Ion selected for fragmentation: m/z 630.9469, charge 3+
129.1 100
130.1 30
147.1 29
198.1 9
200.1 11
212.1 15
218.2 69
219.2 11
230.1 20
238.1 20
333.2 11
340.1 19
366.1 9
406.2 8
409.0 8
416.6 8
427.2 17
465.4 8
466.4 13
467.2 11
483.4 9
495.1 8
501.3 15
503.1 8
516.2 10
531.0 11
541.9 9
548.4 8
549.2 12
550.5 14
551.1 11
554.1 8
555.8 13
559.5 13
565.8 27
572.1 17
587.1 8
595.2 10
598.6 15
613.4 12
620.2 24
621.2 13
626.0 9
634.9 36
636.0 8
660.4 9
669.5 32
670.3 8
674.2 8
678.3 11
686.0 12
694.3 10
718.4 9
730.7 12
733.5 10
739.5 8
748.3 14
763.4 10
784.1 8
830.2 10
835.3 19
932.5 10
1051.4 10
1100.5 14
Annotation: 129.1 [b2] | 147.1 [y1] | 200.1 [y2-H2O] | 212.1 [b3-H2O] | 218.2 [y2] | 230.1 [b3] | 333.2 [y3] | 427.2 [b5-H3PO4] | 501.3 [y10-H3PO4²⁺] | 549.2 [y5] | 550.5 [y10²⁺] | 595.2 [b7-H3PO4] | 598.6 [precursor-H3PO4³⁺] | 620.2 [y6] | 634.9 [y13-H3PO4²⁺] | 694.3 [b8-H3PO4] | 718.4 [y14-H3PO4²⁺] | 748.3 [y7] | 835.3 [y8] | 932.5 [y9]
Best match: AGTKS[+79.9663]PAVS[+79.9663]PSKASEDAK, 0.90; AGT[+79.9663]KSPAVS[+79.9663]PSKASEDAK, 0.05
The doubt is over which residue is modified.
Mods: phosphorylation on S5 and phosphorylation on S9
Molecular formula: C72H125N21O34P2
Calculated mass: 1889.8173 Da
Intensity explained: 47%
Protein match: Beta-adducin (Add2, Q05764)
Position in protein: 610-627
Measured neutral mass: 1889.819 Da

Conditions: The sample is from Rattus norvegicus. Sample conditions: strain: Sprague Dawley; material: ventral tegmental area tissue; extract: RIPA lysate, SDS-PAGE in-gel trypsin digest. Spectrometer: Orbitrap Fusion Lumos. Low-resolution MS/MS; allow 0.5 m/z on fragment masses.